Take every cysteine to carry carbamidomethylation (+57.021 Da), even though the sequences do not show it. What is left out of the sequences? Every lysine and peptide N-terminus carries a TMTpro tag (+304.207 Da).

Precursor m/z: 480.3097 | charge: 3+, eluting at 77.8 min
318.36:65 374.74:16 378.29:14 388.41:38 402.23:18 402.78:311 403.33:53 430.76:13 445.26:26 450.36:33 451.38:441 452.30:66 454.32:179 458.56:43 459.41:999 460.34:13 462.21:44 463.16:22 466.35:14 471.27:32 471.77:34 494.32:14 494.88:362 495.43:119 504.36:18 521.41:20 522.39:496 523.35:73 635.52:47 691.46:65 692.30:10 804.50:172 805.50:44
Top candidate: AVSELLAK
ID confidence: firm
Modifications: only the fixed ones
Precursor mass error: +1.4 ppm
Share of listed intensity explained: 79%
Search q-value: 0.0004
Protein match: Putative lyase (KY5_0720c, A0A291Q2K5)
Residues the ladder does not order: A1-E4
Marked peaks: 459.41: b6 2+, 522.39: y2, 451.38: y1, 494.88: b7 2+, 402.78: b5 2+, 804.50: b5, 452.30: y1 isotope, 691.46: b4, 318.36: y3 2+, 635.52: y3, 805.50: b5 isotope, 450.36: b6-H2O 2+, 692.30: b4 isotope

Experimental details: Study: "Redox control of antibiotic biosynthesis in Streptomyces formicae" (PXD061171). The sample was prepared from Streptomyces formicae. The sample: material: whole-cell biomass; medium: SFM agar; time: 5 days growth. The proteins were cleaved with trypsin. The instrument was Orbitrap Eclipse, and the fragmentation method was CID. Fragment m/z values are accurate only to about 0.5.